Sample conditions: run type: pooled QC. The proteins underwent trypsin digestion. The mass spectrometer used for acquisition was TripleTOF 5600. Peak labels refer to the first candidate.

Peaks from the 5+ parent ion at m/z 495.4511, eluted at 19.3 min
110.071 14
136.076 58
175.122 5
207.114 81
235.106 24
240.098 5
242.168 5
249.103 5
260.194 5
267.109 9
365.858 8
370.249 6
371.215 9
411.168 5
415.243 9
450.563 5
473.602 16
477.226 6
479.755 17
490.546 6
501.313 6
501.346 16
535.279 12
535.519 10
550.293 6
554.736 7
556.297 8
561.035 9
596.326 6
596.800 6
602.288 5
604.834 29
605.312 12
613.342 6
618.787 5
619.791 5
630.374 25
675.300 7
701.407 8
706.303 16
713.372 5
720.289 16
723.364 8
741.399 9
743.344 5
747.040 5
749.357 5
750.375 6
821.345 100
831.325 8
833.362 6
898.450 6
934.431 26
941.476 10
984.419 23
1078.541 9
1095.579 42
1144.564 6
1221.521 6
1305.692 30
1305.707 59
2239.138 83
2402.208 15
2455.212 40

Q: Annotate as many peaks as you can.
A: y19 (2239.138), a2 (207.114), y11 (1305.707), immonium Y (136.076), y9 (1095.579), y10++ (604.834), y5 (630.374), b2 (235.106), y8++ (479.755), y12+++ (473.602), y20 (2402.208), immonium H (110.071), int(PLHEQ) (605.312), y8-NH3 (941.476), int(HE) (267.109), y9-NH3 (1078.541), y7++ (415.243), y9+++ (365.858), y6 (701.407), y14+++ (550.293), y10-NH3++ (596.326), y5-NH3 (613.342), y15++ (898.450), y1 (175.122), y18+++ (713.372), y19+++ (747.040), b13-H2O++ (749.357)

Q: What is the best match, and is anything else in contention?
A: AYTGREFDDLPLHEQAEAVRR [almost certain, 99%]

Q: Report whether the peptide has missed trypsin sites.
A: Total missed: 2 (after R5 and R20).

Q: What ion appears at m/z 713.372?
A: Ion y18+++ is the peak at m/z 713.372: the last 18 residues (GREFDDLPLHEQAEAVRR), charge 3+.

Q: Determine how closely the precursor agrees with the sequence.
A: The calculated m/z comes out at 495.4502, for an error of +1.8 ppm.

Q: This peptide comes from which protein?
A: Calcium-transporting ATPase (atp2a1l, A0A8C4E6J9), residues 649 to 669 (not unique: other genes encoding it, 1).